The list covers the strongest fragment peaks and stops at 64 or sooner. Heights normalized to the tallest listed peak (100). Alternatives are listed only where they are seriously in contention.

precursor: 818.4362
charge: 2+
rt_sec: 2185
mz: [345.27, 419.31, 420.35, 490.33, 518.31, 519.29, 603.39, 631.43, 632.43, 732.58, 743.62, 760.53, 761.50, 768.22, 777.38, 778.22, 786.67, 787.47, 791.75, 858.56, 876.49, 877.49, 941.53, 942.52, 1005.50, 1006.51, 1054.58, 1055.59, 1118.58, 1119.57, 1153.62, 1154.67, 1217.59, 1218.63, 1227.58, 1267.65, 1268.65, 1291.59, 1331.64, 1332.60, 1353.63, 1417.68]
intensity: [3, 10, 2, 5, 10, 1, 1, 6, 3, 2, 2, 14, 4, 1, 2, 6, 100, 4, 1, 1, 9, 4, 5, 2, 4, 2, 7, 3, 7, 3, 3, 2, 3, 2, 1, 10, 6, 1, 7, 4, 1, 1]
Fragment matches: 345.27 y(3) +GLR, 876.49 y(8), 1005.50 y(9) +E, 1118.58 y(10) +I, 1217.59 y(11) +V, 419.31 b(1) +(+304.21)-N, 518.31 b(2) +V, 631.43 b(3) +I, 760.53 b(4) +E, 1291.59 b(9), 1331.64 b(10)-NH3, 490.33 a(2), 420.35 b(1) 13C, 519.29 b(2) 13C, 877.49 y(8) 13C, 1006.51 y(9) 13C, 1119.57 y(10) 13C, 1218.63 y(11) 13C, 1332.60 b(10)-NH3 13C
Interpretation: (+304.21)-NVIEPM(+15.99)ASEGLR [99%]
Calculated mass: 1634.8605 Da
Intensity explained: 36%
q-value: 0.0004
Precursor neutral mass: 1634.858 Da

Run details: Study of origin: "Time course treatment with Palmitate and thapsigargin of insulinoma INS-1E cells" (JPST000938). Source species: Rattus rattus. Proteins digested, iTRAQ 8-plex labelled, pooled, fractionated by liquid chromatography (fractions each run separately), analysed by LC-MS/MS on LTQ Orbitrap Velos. Sample conditions: material: INS-1E insulinoma cells; strain: INS-1E. The proteins were cleaved with trypsin. The spectra come from LTQ Orbitrap Velos, and fragmentation was by CID. Fragment m/z values are accurate only to about 0.5.